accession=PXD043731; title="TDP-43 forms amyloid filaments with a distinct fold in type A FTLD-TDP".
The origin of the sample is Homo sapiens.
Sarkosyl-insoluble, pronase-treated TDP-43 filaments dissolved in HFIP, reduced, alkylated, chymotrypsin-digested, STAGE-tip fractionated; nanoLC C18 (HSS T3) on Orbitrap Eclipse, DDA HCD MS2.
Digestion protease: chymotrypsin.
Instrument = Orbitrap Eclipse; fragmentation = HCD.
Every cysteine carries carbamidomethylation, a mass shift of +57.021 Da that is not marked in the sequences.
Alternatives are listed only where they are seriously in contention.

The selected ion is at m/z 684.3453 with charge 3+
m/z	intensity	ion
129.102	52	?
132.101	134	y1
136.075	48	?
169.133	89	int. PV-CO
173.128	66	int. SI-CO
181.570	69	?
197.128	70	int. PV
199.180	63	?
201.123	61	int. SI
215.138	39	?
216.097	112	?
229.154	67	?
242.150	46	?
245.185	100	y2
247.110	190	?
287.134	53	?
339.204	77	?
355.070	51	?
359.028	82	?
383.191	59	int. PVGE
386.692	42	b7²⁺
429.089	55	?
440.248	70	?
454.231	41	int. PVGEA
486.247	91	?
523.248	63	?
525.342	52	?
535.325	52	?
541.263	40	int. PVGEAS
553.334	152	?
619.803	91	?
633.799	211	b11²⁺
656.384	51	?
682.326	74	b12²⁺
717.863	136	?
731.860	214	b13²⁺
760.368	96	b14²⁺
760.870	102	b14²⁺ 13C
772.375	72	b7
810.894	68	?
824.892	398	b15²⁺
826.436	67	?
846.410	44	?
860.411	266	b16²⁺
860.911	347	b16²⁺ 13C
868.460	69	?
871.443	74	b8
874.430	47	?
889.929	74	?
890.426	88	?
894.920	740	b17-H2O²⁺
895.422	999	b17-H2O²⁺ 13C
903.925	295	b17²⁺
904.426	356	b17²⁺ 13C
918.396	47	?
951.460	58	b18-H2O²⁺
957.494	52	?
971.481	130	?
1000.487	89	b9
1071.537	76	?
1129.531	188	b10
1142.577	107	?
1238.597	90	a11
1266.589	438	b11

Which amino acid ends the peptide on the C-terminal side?
Leucine or isoleucine, i.e. L/I.

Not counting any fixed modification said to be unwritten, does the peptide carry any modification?
No, none to report.

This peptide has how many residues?
19 residues in total.

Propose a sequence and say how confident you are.
SSRLPCAVEEHPVGEASIL - secure, 99%